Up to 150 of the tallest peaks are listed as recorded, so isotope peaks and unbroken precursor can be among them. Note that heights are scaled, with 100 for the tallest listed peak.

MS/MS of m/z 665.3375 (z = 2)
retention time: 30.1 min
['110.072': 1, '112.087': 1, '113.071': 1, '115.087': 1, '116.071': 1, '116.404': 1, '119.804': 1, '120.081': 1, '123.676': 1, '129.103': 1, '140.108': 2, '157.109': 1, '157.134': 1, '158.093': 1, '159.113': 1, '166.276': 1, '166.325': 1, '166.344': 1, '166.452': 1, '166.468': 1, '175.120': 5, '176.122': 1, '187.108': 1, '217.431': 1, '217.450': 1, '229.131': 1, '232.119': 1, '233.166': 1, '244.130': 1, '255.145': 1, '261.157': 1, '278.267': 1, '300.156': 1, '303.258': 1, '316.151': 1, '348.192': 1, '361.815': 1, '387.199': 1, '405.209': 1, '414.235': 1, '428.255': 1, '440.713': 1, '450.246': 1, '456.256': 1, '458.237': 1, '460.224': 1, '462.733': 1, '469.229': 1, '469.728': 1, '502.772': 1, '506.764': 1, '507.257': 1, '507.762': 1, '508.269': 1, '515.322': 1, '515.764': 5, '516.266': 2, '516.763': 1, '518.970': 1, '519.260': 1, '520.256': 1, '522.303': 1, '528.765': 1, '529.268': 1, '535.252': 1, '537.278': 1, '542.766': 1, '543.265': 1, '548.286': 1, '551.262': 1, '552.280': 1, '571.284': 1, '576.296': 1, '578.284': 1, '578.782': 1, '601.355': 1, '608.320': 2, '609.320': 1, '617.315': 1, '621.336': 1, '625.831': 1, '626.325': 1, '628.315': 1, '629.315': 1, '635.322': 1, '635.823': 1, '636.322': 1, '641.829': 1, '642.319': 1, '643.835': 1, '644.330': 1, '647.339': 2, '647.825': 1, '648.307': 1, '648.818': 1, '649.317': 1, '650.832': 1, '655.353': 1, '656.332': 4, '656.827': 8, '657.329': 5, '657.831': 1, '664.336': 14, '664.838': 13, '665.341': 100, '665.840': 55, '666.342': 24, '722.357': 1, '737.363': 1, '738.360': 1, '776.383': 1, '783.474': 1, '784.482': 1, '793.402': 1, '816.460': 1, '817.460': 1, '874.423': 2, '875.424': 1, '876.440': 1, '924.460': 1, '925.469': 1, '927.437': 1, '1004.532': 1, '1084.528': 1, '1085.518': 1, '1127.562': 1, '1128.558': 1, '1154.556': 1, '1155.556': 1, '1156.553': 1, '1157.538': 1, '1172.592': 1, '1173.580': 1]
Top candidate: K(+56.03)DRHEASGFAR (80%); else (+56.03)-KDRHEASGFAR (5%)
Organism: Homo sapiens | Measured neutral mass: 1328.660 Da
Peak assignments for the leading candidate:
m/z 110.072: immonium H
m/z 112.087: immonium R-NH3
m/z 120.081: immonium F
m/z 157.109: y1-H2O+
m/z 157.134: a1+
m/z 158.093: y1-NH3+
m/z 175.120: y1+
m/z 176.122: y1+ M+1
m/z 229.131: y2-NH3+
m/z 300.156: b2+
m/z 428.255: a3+
m/z 440.713: b7++
m/z 450.246: y4+
m/z 456.256: b3+
m/z 460.224: b8-H2O++
m/z 469.229: b8++
m/z 469.728: b8++ M+1
m/z 506.764: y9-H2O++
m/z 507.257: y9-NH3++
m/z 507.762: y9-NH3++ M+1
m/z 515.764: y9++
m/z 516.266: y9++ M+1
m/z 516.763: y9++ M+2
m/z 519.260: y5-H2O+
m/z 520.256: y5-NH3+
m/z 537.278: y5+
m/z 542.766: b9++
m/z 543.265: b9++ M+1
m/z 576.296: b4-NH3+
m/z 578.284: b10++
m/z 578.782: b10++ M+1
m/z 608.320: y6+
m/z 609.320: y6+ M+1
m/z 656.332: precursor-H2O++
m/z 656.827: precursor-NH3++
m/z 657.329: precursor-NH3++ M+1
m/z 657.831: precursor-NH3++ M+2
m/z 665.341: precursor++
m/z 665.840: precursor++ M+1
m/z 666.342: precursor++ M+2
m/z 722.357: b5+
m/z 737.363: y7+
m/z 738.360: y7+ M+1
m/z 776.383: b6-NH3+
m/z 793.402: b6+
m/z 874.423: y8+
m/z 875.424: y8+ M+1
m/z 1084.528: b9+
m/z 1127.562: a10+
m/z 1128.558: a10+ M+1
m/z 1155.556: b10+
m/z 1156.553: b10+ M+1

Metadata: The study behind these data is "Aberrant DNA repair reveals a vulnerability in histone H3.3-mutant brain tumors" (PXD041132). The material is from Homo sapiens. Sample conditions: strain: U2OS; material: cells (histone gel bands from total extract). The digestion used trypsin. Acquired on Q Exactive HF with HCD.